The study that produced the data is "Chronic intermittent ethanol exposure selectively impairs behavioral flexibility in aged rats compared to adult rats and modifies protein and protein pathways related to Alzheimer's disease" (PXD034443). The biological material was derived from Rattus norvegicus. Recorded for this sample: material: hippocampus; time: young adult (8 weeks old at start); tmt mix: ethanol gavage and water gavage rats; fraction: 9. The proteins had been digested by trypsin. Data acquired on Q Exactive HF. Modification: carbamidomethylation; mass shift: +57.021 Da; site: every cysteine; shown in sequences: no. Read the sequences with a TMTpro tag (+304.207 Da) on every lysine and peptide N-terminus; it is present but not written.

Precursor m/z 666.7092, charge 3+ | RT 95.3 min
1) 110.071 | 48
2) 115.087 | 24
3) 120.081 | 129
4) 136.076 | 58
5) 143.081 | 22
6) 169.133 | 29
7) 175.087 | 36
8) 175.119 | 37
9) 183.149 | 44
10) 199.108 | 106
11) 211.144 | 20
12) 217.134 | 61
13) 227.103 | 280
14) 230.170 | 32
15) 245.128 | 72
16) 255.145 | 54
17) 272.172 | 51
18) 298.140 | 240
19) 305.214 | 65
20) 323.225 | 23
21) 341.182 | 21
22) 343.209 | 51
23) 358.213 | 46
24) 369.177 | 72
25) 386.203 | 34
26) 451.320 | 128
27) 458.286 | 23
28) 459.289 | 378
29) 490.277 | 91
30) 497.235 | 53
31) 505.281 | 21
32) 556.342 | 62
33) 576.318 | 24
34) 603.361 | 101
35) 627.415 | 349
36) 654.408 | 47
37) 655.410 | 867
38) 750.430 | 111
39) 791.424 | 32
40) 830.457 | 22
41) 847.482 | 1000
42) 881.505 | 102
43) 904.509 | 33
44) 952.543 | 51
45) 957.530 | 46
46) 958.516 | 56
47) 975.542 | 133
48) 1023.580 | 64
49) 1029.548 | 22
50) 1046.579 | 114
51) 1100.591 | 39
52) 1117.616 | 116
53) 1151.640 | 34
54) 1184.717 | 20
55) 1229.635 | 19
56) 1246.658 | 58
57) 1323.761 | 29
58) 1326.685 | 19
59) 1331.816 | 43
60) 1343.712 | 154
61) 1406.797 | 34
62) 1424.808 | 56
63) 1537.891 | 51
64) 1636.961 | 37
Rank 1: PGPVPEAAQPFLFAPR
P(correct): 99%
Runners-up: none close
PTMs: only the fixed ones
Calculated mass: 1997.1059 Da
Bond coverage: 14 of 15
Organism: Rattus norvegicus
Residues whose order the peaks leave open: P1-G2
Fragment assignments: 115.087 internal AA-CO; 120.081 imm(F); 143.081 internal AA; 175.119 y1+; 199.108 internal PE-CO; 217.134 internal PF-CO; 227.103 internal PE; 245.128 internal PF; 255.145 y2-NH3+; 272.172 y2+; 298.140 internal PEA; 305.214 cleaved tag; 343.209 y3+; 358.213 internal PFL; 369.177 internal PEAA; 459.289 b2+; 490.277 y4+; 497.235 internal PEAAQ; 505.281 internal PFLF; 556.342 b3+; 576.318 internal PFLFA; 603.361 y5+; 627.415 a4+; 655.410 b4+; 750.430 y6+; 830.457 y7-NH3+; 847.482 y7+; 881.505 b6+; 952.543 b7+; 958.516 y8-NH3+; 975.542 y8+; 1023.580 b8+; 1029.548 y9-NH3+; 1046.579 y9+; 1100.591 y10-NH3+; 1117.616 y10+; 1151.640 b9+; 1229.635 y11-NH3+; 1246.658 y11+; 1326.685 y12-NH3+; 1343.712 y12+